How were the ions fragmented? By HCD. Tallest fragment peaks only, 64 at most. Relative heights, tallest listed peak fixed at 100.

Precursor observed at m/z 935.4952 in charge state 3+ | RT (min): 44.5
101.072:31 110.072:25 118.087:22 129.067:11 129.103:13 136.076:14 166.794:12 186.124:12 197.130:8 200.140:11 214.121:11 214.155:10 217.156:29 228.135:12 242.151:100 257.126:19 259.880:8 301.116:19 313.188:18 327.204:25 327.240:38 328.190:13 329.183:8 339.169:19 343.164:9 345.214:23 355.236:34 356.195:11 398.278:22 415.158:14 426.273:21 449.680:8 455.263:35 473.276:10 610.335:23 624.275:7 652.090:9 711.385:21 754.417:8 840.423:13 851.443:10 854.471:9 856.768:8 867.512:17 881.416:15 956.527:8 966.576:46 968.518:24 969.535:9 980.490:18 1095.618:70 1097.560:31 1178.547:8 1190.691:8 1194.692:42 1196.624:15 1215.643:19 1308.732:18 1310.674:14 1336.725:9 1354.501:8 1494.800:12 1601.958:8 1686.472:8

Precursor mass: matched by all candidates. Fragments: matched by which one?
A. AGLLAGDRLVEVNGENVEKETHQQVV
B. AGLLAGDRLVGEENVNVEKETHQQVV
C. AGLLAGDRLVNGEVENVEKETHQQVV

Answer: A
Compare the matched b and y ions: 24 for A, 21 for B and 21 for C.

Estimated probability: 99%
Peak assignments:
m/z 118.087: y1
m/z 217.156: y2
m/z 345.214: y3
m/z 473.276: y4
m/z 610.335: y5
m/z 711.385: y6
m/z 356.195: y6(2+)
m/z 840.423: y7
m/z 968.518: y8
m/z 1097.560: y9
m/z 1196.624: y10
m/z 1310.674: y11
m/z 129.067: b2
m/z 242.151: b3
m/z 355.236: b4
m/z 426.273: b5
m/z 754.417: b8
m/z 867.512: b9
m/z 966.576: b10
m/z 1095.618: b11
m/z 1194.692: b12
m/z 1308.732: b13
m/z 1494.800: b15
m/z 854.471: b17(2+)
m/z 327.204: y3-18
m/z 328.190: y3-17
m/z 455.263: y4-18
m/z 101.072: a2
m/z 214.155: a3
m/z 327.240: a4
m/z 398.278: a5
m/z 186.124: internal VN-28
m/z 200.140: internal QV-28
m/z 214.121: internal VN
m/z 228.135: internal QV
m/z 257.126: internal QQ
m/z 301.116: internal NGE
m/z 343.164: internal EVN
m/z 415.158: internal NGEN
m/z 110.072: imm. H